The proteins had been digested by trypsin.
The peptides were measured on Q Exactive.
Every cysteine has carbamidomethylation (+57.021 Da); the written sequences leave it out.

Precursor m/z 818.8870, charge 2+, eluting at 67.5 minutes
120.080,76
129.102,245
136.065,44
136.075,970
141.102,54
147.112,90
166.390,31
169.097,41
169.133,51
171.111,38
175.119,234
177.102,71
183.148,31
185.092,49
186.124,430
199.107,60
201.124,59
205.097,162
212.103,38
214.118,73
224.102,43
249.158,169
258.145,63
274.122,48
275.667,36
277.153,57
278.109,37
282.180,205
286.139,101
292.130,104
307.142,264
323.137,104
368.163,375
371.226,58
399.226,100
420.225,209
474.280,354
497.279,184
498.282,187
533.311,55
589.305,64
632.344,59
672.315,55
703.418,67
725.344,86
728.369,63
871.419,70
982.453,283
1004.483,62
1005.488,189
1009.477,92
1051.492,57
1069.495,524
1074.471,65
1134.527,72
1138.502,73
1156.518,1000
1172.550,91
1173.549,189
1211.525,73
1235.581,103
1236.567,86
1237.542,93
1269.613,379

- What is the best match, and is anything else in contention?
  GFYLSSYTEDGNKR
Chance of being right: 0.99

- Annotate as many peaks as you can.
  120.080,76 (imm(F))
129.102,245 (?)
136.065,44 (?)
136.075,970 (imm(Y))
141.102,54 (?)
147.112,90 (?)
166.390,31 (?)
169.097,41 (?)
169.133,51 (?)
171.111,38 (?)
175.119,234 (y1)
177.102,71 (a2)
183.148,31 (?)
185.092,49 (?)
186.124,430 (?)
199.107,60 (?)
201.124,59 (int(LS))
205.097,162 (b2)
212.103,38 (?)
214.118,73 (?)
224.102,43 (?)
249.158,169 (int(YL-CO))
258.145,63 (?)
274.122,48 (?)
275.667,36 (?)
277.153,57 (int(YL))
278.109,37 (?)
282.180,205 (?)
286.139,101 (?)
292.130,104 (?)
307.142,264 (?)
323.137,104 (?)
368.163,375 (b3)
371.226,58 (?)
399.226,100 (?)
420.225,209 (?)
474.280,354 (y4)
497.279,184 (?)
498.282,187 (?)
533.311,55 (?)
589.305,64 (y5)
632.344,59 (?)
672.315,55 (?)
703.418,67 (?)
725.344,86 (?)
728.369,63 (?)
871.419,70 (?)
982.453,283 (y8)
1004.483,62 (?)
1005.488,189 (?)
1009.477,92 (?)
1051.492,57 (y9-H2O)
1069.495,524 (y9)
1074.471,65 (?)
1134.527,72 (?)
1138.502,73 (y10-H2O)
1156.518,1000 (y10)
1172.550,91 (?)
1173.549,189 (?)
1211.525,73 (?)
1235.581,103 (?)
1236.567,86 (?)
1237.542,93 (?)
1269.613,379 (y11)

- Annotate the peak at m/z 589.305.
  mz=589.305; ion=y5; description=the last 5 residues (DGNKR), charge 1+

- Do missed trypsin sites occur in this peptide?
  1, located after K13.

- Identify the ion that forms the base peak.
  m/z 1156.518, ion y10, the last 10 residues (SSYTEDGNKR), charge 1+.